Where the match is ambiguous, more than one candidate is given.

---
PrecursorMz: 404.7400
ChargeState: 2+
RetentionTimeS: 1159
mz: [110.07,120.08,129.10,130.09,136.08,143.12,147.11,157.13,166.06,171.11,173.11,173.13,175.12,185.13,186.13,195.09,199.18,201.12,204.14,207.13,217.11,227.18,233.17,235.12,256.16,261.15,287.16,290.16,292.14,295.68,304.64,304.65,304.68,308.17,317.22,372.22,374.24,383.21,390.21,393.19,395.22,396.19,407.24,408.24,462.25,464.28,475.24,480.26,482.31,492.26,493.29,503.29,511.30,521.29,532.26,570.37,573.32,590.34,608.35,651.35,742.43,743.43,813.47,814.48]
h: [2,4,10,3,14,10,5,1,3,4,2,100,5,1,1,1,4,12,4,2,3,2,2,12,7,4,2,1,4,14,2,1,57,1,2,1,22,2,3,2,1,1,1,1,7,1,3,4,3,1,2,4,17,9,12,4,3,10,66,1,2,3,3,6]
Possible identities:
  SLPHGLGK, confident, 99%
PTMs: none | Precursor mass error: +6.4 ppm | Share of listed intensity explained: 70% | Bond coverage: 6 of 7 | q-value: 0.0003 | Cleavage: one end was not made by the enzyme | Order not shown by the fragments: S1-L2
Matched peaks: 173.13 a2, 608.35 y6, 304.68 y6²⁺, 374.24 y4, 511.30 y5, 201.12 b2, 235.12 int(PH), 129.10 y1-H2O, 143.12 int(GL-CO), 256.16 y5²⁺, 462.25 int(PHGLG), 147.11 y1, 204.14 y2, 292.14 int(PHG), 171.11 int(GL), 130.09 y1-NH3, 207.13 int(PH-CO), 110.07 immonium H, 317.22 y3, 492.26 b5, 308.17 int(HGL), 186.13 y2-H2O, 195.09 int(HG)

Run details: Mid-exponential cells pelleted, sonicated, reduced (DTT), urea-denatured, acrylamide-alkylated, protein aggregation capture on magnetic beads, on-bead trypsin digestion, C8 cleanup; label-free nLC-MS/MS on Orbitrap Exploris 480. The sample: material: cells; genotype: wild type; treatment: electron donor: methanol; dose: 20 mM; medium: sulfate basal medium with cobalt and vitamin B12; time: mid-exponential phase. Proteins were digested with trypsin. Mass spectrometer Orbitrap Exploris 480, fragmentation HCD.